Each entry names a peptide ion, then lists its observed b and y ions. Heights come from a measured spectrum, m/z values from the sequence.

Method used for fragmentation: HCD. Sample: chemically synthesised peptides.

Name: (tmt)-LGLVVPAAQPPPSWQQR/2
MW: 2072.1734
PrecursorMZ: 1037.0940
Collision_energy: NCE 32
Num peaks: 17
175.119 4 y1
303.178 4 y2
343.254 15 b1
400.276 12 b2
513.360 36 b3
612.428 78 b4
711.497 100 b5
801.400 3 y6
879.586 7 b7
898.453 10 y7
950.624 8 b8
995.506 47 y8
1078.682 30 b9
1123.564 5 y9
1362.691 60 y12
1461.760 10 y13
1560.828 4 y14

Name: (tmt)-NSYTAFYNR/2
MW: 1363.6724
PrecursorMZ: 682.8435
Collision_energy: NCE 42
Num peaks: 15
175.119 100 y1
289.162 14 y2
344.213 44 b1
431.245 36 b2
452.225 8 y3
594.308 22 b3
599.294 6 y4
670.331 7 y5
695.356 35 b4
766.393 40 b5
771.378 6 y6
913.462 11 b6
934.442 4 y7
1021.474 5 y8
1076.525 1 b7

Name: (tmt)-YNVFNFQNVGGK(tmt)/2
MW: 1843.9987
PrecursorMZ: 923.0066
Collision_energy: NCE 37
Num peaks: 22
376.276 78 y1
393.234 46 b1
433.297 24 y2
490.319 100 y3
507.276 88 b2
589.387 29 y4
606.345 56 b3
703.430 36 y5
753.413 37 b4
831.489 22 y6
867.456 47 b5
978.557 23 y7
1014.525 20 b6
1092.600 23 y8
1142.583 21 b7
1239.668 28 y9
1256.626 20 b8
1338.737 7 y10
1355.695 11 b9
1412.716 3 b10
1452.780 8 y11
1469.737 5 b11

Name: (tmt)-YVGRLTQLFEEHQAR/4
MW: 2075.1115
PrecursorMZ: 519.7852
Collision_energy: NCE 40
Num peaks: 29
175.119 48 y1
246.156 30 y2
256.140 31 y4(2+)
320.662 2 y5(2+)
353.216 13 b4(2+)
374.215 65 y3
385.183 1 y6(2+)
393.234 15 b1
409.758 4 b5(2+)
458.717 3 y7(2+)
460.282 21 b6(2+)
492.302 11 b2
511.274 56 y4
524.311 100 b7(2+)
549.323 6 b3
580.853 52 b8(2+)
640.316 22 y5
654.387 28 b9(2+)
705.424 17 b4
718.909 33 b10(2+)
769.359 25 y6
783.430 19 b11(2+)
792.916 3 y13(2+)
842.450 3 y14(2+)
916.427 15 y7
919.556 2 b6
1029.511 4 y8
1047.615 6 b7
1160.699 3 b8

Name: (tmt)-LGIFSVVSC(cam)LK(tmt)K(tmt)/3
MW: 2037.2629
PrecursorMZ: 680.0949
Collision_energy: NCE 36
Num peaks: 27
343.254 55 b1
367.270 8 y2(2+)
376.276 46 y1
400.276 44 b2
423.812 10 y3(2+)
503.828 23 y4(2+)
513.360 55 b3
547.344 49 y5(2+)
596.878 33 y6(2+)
646.412 16 y7(2+)
660.428 30 b4
689.928 36 y8(2+)
733.534 28 y2
747.460 46 b5
763.462 77 y9(2+)
820.005 16 y10(2+)
832.005 30 b11(2+)
846.529 37 b6
848.515 100 y11(2+)
945.597 29 b7
1006.648 21 y4
1032.629 10 b8
1093.680 64 y5
1192.749 41 y6
1291.817 7 y7
1305.744 4 b10
1378.849 15 y8

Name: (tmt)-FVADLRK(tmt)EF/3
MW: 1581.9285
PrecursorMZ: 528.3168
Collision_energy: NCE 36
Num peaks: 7
377.239 6 b1
461.290 100 y5(2+)
476.307 5 b2
547.344 5 b3
603.856 2 y8(2+)
652.387 5 y3
662.371 59 b4

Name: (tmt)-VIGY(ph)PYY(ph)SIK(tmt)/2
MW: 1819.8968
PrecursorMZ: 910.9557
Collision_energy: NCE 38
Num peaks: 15
329.239 100 b1
376.276 75 y1
442.323 53 b2
489.360 19 y2
499.344 42 b3
540.272 11 y6(2+)
576.392 27 y3
742.374 46 b4
819.422 9 y4
982.485 4 y5
1002.490 6 b6
1079.538 41 y6
1245.520 4 b7
1379.589 6 y8
1492.673 3 y9

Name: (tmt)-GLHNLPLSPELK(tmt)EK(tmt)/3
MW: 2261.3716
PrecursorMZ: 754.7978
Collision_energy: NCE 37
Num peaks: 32
269.171 9 b3(2+)
287.192 22 b1
326.192 55 b4(2+)
376.276 56 y1
382.734 33 b5(2+)
400.276 35 b2
431.261 7 b6(2+)
431.792 4 y3(2+)
488.334 20 y4(2+)
505.318 19 y2
537.335 34 b3
601.381 70 y6(2+)
644.897 27 y7(2+)
651.378 78 b4
700.909 7 b11(2+)
749.966 100 y9(2+)
764.462 71 b5
806.508 22 y10(2+)
861.514 5 b6
862.576 14 y3
879.538 9 b12(2+)
932.059 18 y12(2+)
944.059 9 b13(2+)
974.598 13 b7
975.660 14 y4
1061.630 8 b8
1104.703 6 y5
1201.756 48 y6
1287.726 12 b10
1288.788 29 y7
1401.872 7 y8
1498.925 28 y9

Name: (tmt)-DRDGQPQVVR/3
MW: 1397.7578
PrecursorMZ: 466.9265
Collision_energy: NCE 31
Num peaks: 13
175.119 67 y1
299.687 44 y5(2+)
308.666 56 b3(2+)
373.256 22 y3
401.206 33 b5(2+)
501.314 22 y4
513.762 100 b7(2+)
527.791 22 y9(2+)
563.296 89 b8(2+)
598.367 89 y5
612.830 56 b9(2+)
673.347 11 b4
783.447 22 y7

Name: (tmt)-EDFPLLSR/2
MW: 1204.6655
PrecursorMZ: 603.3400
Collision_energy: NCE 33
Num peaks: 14
175.119 48 y1
262.151 8 y2
359.213 18 b1
375.235 4 y3
474.240 100 b2
488.319 2 y4
585.372 14 y5
621.308 45 b3
718.361 5 b4
732.440 62 y6
831.445 31 b5
847.467 9 y7
944.529 11 b6
1031.561 7 b7